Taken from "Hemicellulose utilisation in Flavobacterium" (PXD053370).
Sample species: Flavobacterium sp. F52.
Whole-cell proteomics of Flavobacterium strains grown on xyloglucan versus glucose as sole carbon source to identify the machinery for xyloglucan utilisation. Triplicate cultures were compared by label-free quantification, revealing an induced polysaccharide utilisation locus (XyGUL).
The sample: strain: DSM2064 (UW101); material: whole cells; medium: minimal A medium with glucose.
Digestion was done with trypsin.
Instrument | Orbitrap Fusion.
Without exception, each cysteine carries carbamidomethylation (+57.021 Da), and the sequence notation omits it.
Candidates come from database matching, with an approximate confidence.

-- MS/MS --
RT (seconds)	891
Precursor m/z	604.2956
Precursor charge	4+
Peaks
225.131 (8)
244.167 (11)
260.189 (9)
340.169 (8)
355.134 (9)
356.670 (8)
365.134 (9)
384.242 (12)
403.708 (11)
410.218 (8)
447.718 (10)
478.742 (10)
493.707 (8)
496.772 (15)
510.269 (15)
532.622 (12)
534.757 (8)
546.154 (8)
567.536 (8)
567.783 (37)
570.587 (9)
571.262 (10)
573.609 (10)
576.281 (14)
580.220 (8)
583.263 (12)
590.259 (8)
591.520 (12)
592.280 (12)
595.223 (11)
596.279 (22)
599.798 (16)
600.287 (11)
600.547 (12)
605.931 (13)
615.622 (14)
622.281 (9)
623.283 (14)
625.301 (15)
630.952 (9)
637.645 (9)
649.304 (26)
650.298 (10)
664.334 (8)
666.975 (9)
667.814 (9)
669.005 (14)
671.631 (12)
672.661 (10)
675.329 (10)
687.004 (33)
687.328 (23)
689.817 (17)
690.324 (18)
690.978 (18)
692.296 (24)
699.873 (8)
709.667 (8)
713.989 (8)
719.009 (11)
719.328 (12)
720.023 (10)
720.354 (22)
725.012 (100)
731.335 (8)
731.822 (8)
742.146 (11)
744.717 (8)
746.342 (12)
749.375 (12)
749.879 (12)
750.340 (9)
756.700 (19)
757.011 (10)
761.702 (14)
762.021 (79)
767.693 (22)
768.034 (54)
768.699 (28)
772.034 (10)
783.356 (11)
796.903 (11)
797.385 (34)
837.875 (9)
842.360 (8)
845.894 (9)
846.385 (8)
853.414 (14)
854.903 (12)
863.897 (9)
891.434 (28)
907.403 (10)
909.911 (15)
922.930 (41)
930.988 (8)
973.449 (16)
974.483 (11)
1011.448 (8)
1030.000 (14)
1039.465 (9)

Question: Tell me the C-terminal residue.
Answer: K (lysine).

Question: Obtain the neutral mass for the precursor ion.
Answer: The calculation (m/z − 1.00728) × 4 returns 2413.153 Da.

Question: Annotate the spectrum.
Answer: 244.167 [y2 +PK]; 891.434 [y8]; 510.269 [y9++ +K]; 567.783 [y10++ +D]; 625.301 [y11++ +D]; 689.817 [y12++ +E]; 922.930 [y16++]; 615.622 [y16+++]; 973.449 [y17++ +T]; 649.304 [y17+++]; 1030.000 [y18++ +L]; 687.004 [y18+++]; 725.012 [y19+++ +N]; 767.693 [y20+++ +Q]; 756.700 [b20+++]; 845.894 [y15-NH3++]; 797.385 [b14-NH3++]; 599.798 [p-H2O++++]; 690.324 [y12++ isotope]; 768.034 [y20+++ isotope]

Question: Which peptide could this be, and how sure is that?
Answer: LQNLTHDTIEDDKSKDSETPK, probability 99%